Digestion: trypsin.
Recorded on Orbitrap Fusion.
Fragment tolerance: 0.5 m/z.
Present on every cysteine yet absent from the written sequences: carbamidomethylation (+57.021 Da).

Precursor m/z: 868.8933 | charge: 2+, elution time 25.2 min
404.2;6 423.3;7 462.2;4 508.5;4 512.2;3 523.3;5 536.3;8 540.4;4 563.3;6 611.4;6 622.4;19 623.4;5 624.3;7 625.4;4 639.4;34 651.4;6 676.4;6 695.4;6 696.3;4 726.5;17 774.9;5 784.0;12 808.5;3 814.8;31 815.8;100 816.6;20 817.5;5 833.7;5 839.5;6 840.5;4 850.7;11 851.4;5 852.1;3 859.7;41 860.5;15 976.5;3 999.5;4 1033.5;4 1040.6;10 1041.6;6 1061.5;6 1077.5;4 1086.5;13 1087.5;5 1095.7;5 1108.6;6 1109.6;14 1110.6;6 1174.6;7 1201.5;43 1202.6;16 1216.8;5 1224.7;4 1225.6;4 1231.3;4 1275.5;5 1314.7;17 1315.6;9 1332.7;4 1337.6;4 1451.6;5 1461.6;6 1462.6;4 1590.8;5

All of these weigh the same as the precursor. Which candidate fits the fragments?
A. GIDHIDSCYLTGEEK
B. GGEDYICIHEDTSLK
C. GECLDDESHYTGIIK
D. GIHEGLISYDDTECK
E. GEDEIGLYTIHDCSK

A, sequence GIDHIDSCYLTGEEK.

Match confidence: 99%
Peak identities: 423.3 b(4), 462.2 y(4), 536.3 b(5), 563.3 y(5), 651.4 b(6), 676.4 y(6), 726.5 y(12) 2+, 784.0 y(13) 2+, 839.5 y(7), 859.7 parent-H2O 2+, 999.5 y(8), 1033.5 a(9), 1061.5 b(9), 1086.5 y(9), 1087.5 y(9) M+1, 1174.6 b(10), 1201.5 y(10), 1202.6 y(10) M+1, 1275.5 b(11), 1314.7 y(11), 1315.6 y(11) M+1, 1332.7 b(12), 1451.6 y(12), 1461.6 b(13), 1462.6 b(13) M+1, 1590.8 b(14)